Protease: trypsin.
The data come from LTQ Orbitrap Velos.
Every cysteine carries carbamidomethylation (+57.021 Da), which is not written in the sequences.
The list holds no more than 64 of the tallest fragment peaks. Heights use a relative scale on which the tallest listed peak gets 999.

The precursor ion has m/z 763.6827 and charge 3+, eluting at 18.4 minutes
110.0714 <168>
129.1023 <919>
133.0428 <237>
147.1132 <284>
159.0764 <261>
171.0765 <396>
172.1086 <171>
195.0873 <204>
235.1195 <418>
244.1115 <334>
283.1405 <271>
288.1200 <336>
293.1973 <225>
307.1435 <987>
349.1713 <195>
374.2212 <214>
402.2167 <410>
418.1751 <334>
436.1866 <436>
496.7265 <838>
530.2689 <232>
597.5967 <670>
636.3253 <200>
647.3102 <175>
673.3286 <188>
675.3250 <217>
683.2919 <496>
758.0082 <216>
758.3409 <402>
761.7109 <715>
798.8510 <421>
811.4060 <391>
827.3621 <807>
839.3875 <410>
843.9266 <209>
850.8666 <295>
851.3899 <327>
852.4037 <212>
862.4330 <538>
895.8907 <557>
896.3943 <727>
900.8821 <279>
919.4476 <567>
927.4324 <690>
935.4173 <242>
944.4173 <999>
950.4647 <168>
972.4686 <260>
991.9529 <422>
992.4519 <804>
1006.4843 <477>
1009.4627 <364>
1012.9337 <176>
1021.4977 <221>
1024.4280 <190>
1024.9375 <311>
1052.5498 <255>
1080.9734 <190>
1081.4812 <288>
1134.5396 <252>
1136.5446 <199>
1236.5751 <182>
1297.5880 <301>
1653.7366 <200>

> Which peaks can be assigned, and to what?
147.1132 -> y1; 307.1435 -> y2; 436.1866 -> y3; 935.4173 -> y7; 992.4519 -> y8; 496.7265 -> y8++; 798.8510 -> y14++; 827.3621 -> y15++; 895.8907 -> y16++; 944.4173 -> y17++; 1024.4280 -> y18++; 683.2919 -> y18+++; 1080.9734 -> y19++; 402.2167 -> b3; 636.3253 -> b5; 1297.5880 -> b12; 927.4324 -> b17++; 991.9529 -> b18++; 129.1023 -> y1-H2O; 418.1751 -> y3-H2O; 374.2212 -> a3; 758.0082 -> parent-NH3+++; 195.0873 -> internal HG; 235.1195 -> internal PH; 288.1200 -> internal ATD; 110.0714 -> imm(H); 133.0428 -> imm(C(cam)); 758.3409 -> parent-NH3+++ M+1; 896.3943 -> y16++ M+1; 1024.9375 -> y18++ M+1; 1081.4812 -> y19++ M+1

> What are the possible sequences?
KICPHGPGYATDGRDIDECK (prob. 0.99)